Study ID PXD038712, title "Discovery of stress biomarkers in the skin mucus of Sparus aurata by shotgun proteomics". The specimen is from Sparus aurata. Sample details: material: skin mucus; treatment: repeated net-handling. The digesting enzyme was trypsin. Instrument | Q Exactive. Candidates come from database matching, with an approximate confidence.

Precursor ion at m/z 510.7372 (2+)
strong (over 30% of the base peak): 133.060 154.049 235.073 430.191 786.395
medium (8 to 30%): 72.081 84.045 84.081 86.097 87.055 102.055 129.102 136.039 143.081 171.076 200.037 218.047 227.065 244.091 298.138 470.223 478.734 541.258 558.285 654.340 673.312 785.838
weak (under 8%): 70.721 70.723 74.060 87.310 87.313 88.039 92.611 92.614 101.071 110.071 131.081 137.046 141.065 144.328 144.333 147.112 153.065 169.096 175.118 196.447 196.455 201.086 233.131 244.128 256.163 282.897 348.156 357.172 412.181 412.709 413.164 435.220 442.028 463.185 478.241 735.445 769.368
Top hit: SM(ox)LDKPAEN
Certainty: confident, 99%
Modifications: oxidation on M2
Monoisotopic mass: 1019.4594 Da
Precursor mass error: +0.5 ppm
Protein match: Platelet-activating factor acetylhydrolase IB subunit alpha1 (PAFAH1B3, A0A671WH66)
Residues: 215-223
Organism: Sparus aurata
Order not shown by the fragments: S1-M2, P6-E8
Annotation:
y1 133.060
y4 430.191
y5 558.285
y6 673.312
y7 786.395
b2 235.073
b3 348.156
b4 463.185
y2-18 244.091
y4-18 412.181
y4-17 413.164
y5-17 541.258
y7-17 769.368
b2-64 171.076
p-64(2+) 478.734
internal-PAE 298.138
imm(E-18) 84.045
imm(K-17) 84.081
imm(L/I) 86.097
imm(N) 87.055
imm(D) 88.039
imm(E) 102.055